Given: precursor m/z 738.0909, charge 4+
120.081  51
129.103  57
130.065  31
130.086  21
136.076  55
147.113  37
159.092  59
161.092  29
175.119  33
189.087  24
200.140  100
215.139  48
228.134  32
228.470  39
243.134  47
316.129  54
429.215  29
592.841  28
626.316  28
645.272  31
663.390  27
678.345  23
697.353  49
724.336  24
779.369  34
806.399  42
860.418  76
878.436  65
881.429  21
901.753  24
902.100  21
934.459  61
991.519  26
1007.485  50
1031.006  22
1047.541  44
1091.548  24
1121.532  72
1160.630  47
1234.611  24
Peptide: KMEGDLNEM[Oxidation]EIQLGHSNRQM[Oxidation]AETQK (35%); KM[Oxidation]EGDLNEMEIQLGHSNRQM[Oxidation]AETQK (20%); KM[Oxidation]EGDLNEM[Oxidation]EIQLGHSNRQMAETQK (5%)
Neutral mass: 2948.334 Da
Peak identities (best match):
y1-H2O: 129.103
y1-NH3: 130.086
y1: 147.113
b11-NH3(2+): 645.272
y16-H2O(2+): 934.459
y8: 1007.485
y9: 1121.532
Looks chimeric with: ELLNFYAWQHR/2 at m/z 738.87, with y1 175.119, b2 243.134, y4 626.316, y5 697.353, y6 860.418, y9 1234.611

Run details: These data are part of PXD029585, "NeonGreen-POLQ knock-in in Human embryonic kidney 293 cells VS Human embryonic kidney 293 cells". The sample material stems from Homo sapiens. The sample: strain: HEK-293T; material: nuclear extract; extract: mNeonGreen-Trap immunoprecipitation. enzyme=trypsin. Data were collected with HCD fragmentation on Orbitrap Exploris 480.